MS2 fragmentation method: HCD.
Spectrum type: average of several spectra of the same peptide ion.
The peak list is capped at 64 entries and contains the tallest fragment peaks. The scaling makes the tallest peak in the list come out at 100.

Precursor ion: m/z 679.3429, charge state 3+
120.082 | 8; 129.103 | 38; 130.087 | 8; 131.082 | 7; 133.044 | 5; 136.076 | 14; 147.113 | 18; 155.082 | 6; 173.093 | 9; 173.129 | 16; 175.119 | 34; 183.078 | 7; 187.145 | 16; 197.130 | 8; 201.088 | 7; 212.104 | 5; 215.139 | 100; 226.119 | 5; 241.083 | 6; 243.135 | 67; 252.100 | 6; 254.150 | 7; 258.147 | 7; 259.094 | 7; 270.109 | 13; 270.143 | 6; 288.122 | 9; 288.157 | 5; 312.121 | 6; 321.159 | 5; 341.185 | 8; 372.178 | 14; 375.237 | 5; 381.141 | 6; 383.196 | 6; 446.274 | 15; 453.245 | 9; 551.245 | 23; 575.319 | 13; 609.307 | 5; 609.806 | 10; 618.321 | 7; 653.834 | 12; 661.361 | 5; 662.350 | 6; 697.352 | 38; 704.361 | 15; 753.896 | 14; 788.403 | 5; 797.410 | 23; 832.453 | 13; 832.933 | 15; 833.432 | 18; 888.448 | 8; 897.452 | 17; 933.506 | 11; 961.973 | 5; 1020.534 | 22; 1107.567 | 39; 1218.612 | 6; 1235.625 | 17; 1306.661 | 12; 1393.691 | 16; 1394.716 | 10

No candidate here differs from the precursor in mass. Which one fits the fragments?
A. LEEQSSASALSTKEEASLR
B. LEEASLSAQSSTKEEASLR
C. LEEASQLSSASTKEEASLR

Answer: B (LEEASLSAQSSTKEEASLR).

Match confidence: near certain, 99%
Peaks accounted for: 173.093 is int. EA-CO, 175.119 is y1, 183.078 is int. EA-H2O, 201.088 is int. EA, 215.139 is a2, 241.083 is int. EE-H2O, 243.135 is b2, 258.147 is int. KE, 259.094 is int. EE, 270.109 is int. EAS-H2O, 270.143 is int. SLS-H2O, 288.122 is int. EAS, 288.157 is int. SLS, 372.178 is b3, 375.237 is y3, 446.274 is y4, 575.319 is y5, 609.307 is y11-H2O^2, 609.806 is y11-NH3^2, 618.321 is y11^2, 653.834 is y12^2, 697.352 is y13^2, 704.361 is y6, 753.896 is y14^2, 788.403 is y15-H2O^2, 797.410 is y15^2, 832.453 is y7, 832.933 is y16^2, 833.432 is y16^2+i, 888.448 is y17-H2O^2, 897.452 is y17^2, 933.506 is y8, 961.973 is y18^2, 1020.534 is y9, 1107.567 is y10, 1218.612 is y11-NH3, 1235.625 is y11, 1306.661 is y12, 1393.691 is y13, 1394.716 is y13+i